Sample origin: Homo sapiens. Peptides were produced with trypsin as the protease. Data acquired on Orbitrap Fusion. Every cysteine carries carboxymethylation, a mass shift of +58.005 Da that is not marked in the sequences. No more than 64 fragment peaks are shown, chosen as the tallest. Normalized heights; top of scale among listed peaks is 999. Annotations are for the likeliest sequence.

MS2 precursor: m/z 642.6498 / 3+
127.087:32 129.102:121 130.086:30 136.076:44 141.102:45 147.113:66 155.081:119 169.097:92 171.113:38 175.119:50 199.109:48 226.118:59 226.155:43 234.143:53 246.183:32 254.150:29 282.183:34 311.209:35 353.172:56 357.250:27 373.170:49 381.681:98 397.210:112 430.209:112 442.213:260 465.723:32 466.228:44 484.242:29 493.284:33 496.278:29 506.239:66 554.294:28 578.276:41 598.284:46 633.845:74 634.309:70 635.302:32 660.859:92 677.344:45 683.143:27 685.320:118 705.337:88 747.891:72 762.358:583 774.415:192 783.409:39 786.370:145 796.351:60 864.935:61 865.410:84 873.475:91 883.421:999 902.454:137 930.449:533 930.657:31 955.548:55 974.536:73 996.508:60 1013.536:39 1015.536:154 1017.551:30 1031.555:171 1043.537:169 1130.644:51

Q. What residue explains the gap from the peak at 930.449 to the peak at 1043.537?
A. The peaks are 113.088 apart, matching leucine or isoleucine (L/I) with residue mass 113.084.

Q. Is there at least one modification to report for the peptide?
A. Negative.

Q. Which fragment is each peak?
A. 127.09 is int GP-CO | 129.10 is y1-H2O | 130.09 is y1-NH3 | 136.08 is immonium Y | 141.10 is int PA-CO | 147.11 is y1 | 155.08 is int GP | 169.10 is int PA | 199.11 is y3 2+ | 226.12 is int AGP | 234.14 is y2 | 282.18 is int PAI | 353.17 is b6 2+ | 373.17 is b7-NH3 2+ | 381.68 is b7 2+ | 397.21 is y3 | 430.21 is b8 2+ | 442.21 is y8 2+ | 465.72 is b9 2+ | 466.23 is y4-H2O | 484.24 is y4 | 506.24 is b4 | 598.28 is y5 | 677.34 is a6 | 685.32 is y6 | 705.34 is b6 | 762.36 is b7 | 786.37 is y7 | 865.41 is y8-H2O | 883.42 is y8 | 902.45 is a9 | 930.45 is b9 | 996.51 is y9 | 1015.54 is a10 | 1043.54 is b10

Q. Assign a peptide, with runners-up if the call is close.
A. RFSDQAGPAIPTSNSYSK (confidence 0.99)

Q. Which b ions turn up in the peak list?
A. b4, b6, b7, b8, b9 and b10.

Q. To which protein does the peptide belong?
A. Isoform 13 of Serine/threonine-protein kinase MARK2 (MARK2, Q7KZI7-13), residues 374 to 391.

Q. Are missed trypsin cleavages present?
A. 1 (after R1).

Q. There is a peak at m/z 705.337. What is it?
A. At m/z 705.337: b6, corresponding to the first 6 residues (RFSDQA), charge 1+.